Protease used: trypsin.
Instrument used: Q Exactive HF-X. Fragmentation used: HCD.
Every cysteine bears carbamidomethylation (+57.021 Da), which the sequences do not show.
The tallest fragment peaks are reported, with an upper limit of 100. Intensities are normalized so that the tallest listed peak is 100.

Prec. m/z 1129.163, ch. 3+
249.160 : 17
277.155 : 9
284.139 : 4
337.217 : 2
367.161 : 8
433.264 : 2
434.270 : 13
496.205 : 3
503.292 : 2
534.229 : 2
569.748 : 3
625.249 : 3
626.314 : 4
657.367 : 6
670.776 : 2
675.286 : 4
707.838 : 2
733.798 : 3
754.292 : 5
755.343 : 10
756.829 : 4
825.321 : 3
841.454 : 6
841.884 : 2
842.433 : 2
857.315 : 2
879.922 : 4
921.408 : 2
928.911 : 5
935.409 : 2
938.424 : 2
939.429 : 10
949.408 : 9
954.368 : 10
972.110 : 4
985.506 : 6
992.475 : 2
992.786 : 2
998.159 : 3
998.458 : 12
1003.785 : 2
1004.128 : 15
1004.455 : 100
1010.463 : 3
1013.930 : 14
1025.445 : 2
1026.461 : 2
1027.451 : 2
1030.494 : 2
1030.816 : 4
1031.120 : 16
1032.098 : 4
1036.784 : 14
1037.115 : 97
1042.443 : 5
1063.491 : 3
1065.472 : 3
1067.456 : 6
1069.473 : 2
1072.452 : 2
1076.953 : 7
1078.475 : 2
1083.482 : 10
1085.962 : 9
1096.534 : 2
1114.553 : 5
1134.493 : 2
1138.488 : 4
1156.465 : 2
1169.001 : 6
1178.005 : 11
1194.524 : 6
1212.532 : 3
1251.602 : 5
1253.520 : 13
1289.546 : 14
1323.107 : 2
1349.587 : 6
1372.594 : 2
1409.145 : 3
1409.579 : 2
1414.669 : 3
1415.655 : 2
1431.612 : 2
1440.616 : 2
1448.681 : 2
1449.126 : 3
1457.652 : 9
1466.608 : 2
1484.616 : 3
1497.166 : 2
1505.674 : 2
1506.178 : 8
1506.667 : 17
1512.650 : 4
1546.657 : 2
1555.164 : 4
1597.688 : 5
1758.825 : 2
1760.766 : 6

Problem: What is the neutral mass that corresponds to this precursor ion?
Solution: The m/z less the proton mass (1.00728), all multiplied by 3, is 3384.467 Da.

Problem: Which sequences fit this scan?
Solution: LYPPGDEEEAELADSSGLYHEGSPSPGS[+79.9663]PWK[+4.0251]
Posterior probability: 99%

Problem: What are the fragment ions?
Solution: 1037.115: y29^3; 249.160: a2; 1506.667: y29-H3PO4^2 M+1; 434.270: y3; 755.343: y6; 1083.482: y10; 939.429: y8; 277.155: b2; 1457.652: y28-H3PO4^2; 1506.178: y29-H3PO4^2; 367.161: int. PPGD; 985.506: y10-H3PO4; 1760.766: b17; 841.454: y8-H3PO4; 1349.587: y12; 657.367: y6-H3PO4; 1194.524: y11-H2O; 1114.553: y11-H3PO4; 1251.602: y12-H3PO4; 928.911: y17^2; 626.314: y12-H3PO4^2; 1555.164: y29^2; 879.922: y17-H3PO4^2; 756.829: y13^2; 1512.650: y13; 1414.669: y13-H3PO4; 1212.532: y11; 625.249: int. PPGDEE; 496.205: int. PPGDE; 1065.472: y10-H2O; 503.292: y4-H3PO4; 1026.461: y9; 707.838: y13-H3PO4^2; 1069.473: y20-H2O^2; 1078.475: y20^2; 921.408: y8-H2O; 337.217: y2; 1134.493: y21-NH3^2; 1758.825: y17-H3PO4; 1546.657: y29-NH3^2; 841.884: y15^2; 1323.107: y25-H3PO4^2